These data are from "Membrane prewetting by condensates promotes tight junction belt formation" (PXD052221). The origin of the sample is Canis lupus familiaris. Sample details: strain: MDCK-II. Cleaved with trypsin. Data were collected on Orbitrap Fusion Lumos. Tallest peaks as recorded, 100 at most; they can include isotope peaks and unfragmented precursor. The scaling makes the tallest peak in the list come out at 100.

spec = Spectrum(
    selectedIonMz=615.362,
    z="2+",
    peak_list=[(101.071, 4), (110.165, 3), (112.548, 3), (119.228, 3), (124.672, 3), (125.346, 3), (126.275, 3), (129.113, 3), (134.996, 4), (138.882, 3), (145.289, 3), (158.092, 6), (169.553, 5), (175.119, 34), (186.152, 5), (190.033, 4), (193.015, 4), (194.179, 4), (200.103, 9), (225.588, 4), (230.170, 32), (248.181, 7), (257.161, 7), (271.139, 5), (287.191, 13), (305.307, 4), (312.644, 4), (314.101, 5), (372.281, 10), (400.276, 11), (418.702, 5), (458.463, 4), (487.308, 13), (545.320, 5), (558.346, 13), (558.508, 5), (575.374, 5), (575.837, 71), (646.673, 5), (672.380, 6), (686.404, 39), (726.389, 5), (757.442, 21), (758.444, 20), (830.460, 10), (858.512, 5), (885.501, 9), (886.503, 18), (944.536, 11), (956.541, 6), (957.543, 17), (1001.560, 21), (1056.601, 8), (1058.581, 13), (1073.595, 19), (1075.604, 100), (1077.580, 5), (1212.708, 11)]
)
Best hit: [+229.1629]-GLSAQAQAVR
Estimated confidence: 99%
Not ruled out: -
Modified residues: a TMT 6/10/11-plex tag on the N-terminus
Elemental formula: C49[13C]4H93N16[15N]O16
Monoisotopic mass: 1228.7091 Da
Share of listed intensity explained: 38%
Bond coverage: 9 of 9
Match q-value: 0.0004
Order not shown by the fragments: none
Peaks accounted for:
m/z 101.07: Q immonium
m/z 129.11: R immonium
m/z 158.09: y1-NH3+
m/z 175.12: y1+
m/z 230.17: intact tag
m/z 257.16: y2-NH3+
m/z 271.14: int. AQA
m/z 287.19: b1+
m/z 372.28: a2+
m/z 400.28: b2+
m/z 487.31: b3+
m/z 558.35: b4+
m/z 672.38: y6+
m/z 686.40: b5+
m/z 726.39: y7-NH3+
m/z 757.44: b6+
m/z 758.44: b6+ 13C
m/z 885.50: b7+
m/z 956.54: b8+